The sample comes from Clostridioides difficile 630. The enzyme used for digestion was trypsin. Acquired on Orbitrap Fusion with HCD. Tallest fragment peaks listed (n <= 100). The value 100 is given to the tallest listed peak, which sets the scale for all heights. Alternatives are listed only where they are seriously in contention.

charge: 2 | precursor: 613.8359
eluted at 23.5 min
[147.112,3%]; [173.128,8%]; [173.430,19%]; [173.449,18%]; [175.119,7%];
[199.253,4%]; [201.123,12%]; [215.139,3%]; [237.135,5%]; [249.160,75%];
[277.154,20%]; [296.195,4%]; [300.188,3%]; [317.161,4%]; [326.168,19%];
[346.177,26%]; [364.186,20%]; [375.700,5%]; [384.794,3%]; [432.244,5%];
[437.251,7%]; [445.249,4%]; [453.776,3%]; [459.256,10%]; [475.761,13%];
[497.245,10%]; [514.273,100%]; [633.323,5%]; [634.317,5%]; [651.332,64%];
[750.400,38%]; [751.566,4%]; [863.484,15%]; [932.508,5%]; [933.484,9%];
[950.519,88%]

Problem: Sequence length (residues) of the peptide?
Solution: 10 residues.

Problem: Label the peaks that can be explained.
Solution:
mz,ion
175.12,y1
514.27,y4
651.33,y5
326.17,y5++
750.40,y6
375.70,y6++
863.48,y7
432.24,y7++
950.52,y8
475.76,y8++
277.15,b2
364.19,b3
497.25,y4-NH3
932.51,y8-H2O
933.48,y8-NH3
346.18,b3-H2O
459.26,b4-H2O
249.16,a2
173.13,internal IS-CO
201.12,internal IS
237.14,internal VH
437.25,internal SLVH

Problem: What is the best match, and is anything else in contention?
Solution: YISLVHPQNR - 0.99

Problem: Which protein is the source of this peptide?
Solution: (R)-2-hydroxyisocaproyl-CoA dehydratase beta subunit (hadC, Q5U923), residues 118 to 127.